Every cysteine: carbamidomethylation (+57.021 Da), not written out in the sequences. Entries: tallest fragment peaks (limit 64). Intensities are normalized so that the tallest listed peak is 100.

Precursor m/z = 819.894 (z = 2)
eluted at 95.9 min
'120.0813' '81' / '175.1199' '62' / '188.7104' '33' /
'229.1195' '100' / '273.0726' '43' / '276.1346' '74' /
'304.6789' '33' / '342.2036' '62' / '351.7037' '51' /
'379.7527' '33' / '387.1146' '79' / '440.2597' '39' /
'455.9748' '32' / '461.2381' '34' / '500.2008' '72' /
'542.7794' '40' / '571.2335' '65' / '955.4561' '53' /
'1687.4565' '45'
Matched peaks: 175.1199 -> y1; 955.4561 -> y7; 273.0726 -> b2; 387.1146 -> b3; 500.2008 -> b4; 571.2335 -> b5; 229.1195 -> internal VE; 276.1346 -> internal QF; 120.0813 -> imm. F
Shortlist:
  (fo)-DENLALYVENQFR 0.90
Modifications: formylation on the N-terminus; Monoisotopic mass: 1637.7686 Da; Intensity explained: 61%; Bonds covered: 6 of 12; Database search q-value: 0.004; Protein's organism: Homo sapiens; Measured neutral mass: 1637.773 Da; Order not fixed by the main ion series: D1-E2, Y7-F12

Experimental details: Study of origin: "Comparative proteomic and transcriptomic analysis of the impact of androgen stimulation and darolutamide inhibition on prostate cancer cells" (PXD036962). organism=Homo sapiens. The sample: strain: VCaP; material: prostate cancer cell line. Proteins were digested with trypsin. Fragmentation was carried out by HCD, with Q Exactive Plus as the instrument.